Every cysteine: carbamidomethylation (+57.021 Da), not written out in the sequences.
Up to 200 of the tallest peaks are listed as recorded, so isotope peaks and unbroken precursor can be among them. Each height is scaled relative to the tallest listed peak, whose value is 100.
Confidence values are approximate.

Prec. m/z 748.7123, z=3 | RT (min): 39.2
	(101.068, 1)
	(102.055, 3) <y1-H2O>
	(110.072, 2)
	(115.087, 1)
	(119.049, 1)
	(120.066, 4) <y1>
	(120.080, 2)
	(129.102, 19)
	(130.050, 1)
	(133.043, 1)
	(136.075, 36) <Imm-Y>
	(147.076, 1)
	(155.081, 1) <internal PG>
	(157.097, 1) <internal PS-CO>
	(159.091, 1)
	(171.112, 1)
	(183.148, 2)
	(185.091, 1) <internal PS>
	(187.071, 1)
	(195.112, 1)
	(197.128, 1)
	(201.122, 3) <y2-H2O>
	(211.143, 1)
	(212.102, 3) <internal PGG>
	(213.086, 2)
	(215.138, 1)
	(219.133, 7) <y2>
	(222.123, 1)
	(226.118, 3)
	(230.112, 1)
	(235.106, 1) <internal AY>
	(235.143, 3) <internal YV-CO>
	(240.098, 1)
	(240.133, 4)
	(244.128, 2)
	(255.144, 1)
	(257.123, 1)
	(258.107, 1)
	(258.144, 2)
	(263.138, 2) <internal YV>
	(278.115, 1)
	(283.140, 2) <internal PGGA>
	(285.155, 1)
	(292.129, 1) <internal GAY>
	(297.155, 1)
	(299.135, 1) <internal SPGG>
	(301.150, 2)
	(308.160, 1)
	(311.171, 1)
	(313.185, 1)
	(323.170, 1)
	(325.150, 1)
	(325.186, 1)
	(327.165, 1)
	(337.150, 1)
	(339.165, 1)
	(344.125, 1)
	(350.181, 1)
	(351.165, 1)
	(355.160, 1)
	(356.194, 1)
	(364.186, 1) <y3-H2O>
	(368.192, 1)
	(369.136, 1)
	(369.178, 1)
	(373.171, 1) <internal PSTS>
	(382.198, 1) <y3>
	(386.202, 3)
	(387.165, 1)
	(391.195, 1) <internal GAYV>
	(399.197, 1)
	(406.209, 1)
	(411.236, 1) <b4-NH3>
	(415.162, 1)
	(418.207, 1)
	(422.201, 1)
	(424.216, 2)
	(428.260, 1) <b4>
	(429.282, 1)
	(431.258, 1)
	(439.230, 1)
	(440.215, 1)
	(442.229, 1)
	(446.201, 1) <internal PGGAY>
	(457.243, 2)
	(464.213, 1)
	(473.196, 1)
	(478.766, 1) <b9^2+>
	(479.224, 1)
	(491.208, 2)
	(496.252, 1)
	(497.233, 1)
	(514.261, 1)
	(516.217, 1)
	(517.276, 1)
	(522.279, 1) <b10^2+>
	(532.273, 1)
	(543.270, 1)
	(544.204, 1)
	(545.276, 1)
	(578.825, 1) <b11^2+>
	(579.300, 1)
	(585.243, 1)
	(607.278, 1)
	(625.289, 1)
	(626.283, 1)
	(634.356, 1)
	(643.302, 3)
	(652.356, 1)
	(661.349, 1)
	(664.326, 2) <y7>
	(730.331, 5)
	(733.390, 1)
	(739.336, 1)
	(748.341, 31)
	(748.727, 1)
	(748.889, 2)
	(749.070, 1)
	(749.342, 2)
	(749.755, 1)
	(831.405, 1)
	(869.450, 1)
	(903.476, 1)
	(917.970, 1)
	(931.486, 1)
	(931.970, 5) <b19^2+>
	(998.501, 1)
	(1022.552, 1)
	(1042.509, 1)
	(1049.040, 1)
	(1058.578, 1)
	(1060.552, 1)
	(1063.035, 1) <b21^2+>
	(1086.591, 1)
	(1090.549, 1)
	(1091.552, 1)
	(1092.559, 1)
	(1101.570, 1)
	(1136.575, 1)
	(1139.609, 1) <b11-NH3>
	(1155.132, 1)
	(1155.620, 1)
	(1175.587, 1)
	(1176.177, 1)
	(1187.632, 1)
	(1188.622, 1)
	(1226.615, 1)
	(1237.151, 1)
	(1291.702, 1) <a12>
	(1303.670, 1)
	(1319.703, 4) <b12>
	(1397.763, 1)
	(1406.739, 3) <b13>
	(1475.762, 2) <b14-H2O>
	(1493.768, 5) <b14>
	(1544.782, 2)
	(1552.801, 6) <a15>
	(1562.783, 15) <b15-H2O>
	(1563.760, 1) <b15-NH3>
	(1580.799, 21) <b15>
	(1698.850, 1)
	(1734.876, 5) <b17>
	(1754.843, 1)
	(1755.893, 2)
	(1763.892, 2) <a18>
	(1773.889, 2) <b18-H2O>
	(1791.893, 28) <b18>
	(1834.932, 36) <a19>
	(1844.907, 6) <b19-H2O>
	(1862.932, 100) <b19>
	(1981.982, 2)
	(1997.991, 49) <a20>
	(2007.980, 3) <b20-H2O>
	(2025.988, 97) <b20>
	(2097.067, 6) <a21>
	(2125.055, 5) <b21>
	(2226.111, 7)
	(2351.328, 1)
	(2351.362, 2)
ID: SALRPSTSRSLYSSSPGGAYVT (90%)
Modifications: none | Elemental formula: C96H154N28O34 | Calculated monoisotopic mass: 2243.1182 Da | Error: -1.4 ppm | Matched intensity: 74% | Backbone bonds with an ion: 13 of 21 | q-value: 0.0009 | Stretches of unproven order: S1-R4, P5-R9, P16-G17

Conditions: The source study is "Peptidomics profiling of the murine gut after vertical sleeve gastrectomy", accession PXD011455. Organism of origin: Mus musculus. Protease treatment was omitted before the peptides were measured. Tandem mass spectra were obtained on Q Exactive.